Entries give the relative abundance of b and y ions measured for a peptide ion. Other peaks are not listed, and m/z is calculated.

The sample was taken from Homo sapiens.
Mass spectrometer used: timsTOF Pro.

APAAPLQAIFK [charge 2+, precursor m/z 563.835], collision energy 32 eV
240.134 55 b3
294.181 50 y2
311.171 37 b4
407.265 38 y3
408.224 25 b5
478.302 47 y4
521.308 6 b6
606.361 21 y5
649.367 34 b7
719.445 87 y6
816.498 100 y7
833.488 44 b9
887.535 36 y8
958.572 72 y9
980.556 44 b10
1055.625 47 y10

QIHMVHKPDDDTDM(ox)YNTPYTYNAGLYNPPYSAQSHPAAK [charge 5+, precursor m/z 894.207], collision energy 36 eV
379.209 76 b3
386.240 63 y4
627.317 58 y12++
746.377 90 b6
840.361 80 b14++
850.923 73 y16++
921.893 59 b15++
978.914 93 b16++
1029.438 43 b17++
1075.519 21 y20++
1253.627 100 y12

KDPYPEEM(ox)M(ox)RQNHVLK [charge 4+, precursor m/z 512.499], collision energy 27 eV
244.129 84 b2
341.182 44 b3
359.265 44 y3
447.767 39 y7++
503.713 54 b8++
504.245 51 b4
521.285 25 y8++
601.298 42 b5
610.367 30 y5
659.324 58 y10++
723.845 32 y11++
730.341 85 b6
772.371 34 y12++
853.903 100 y13++
859.383 54 b7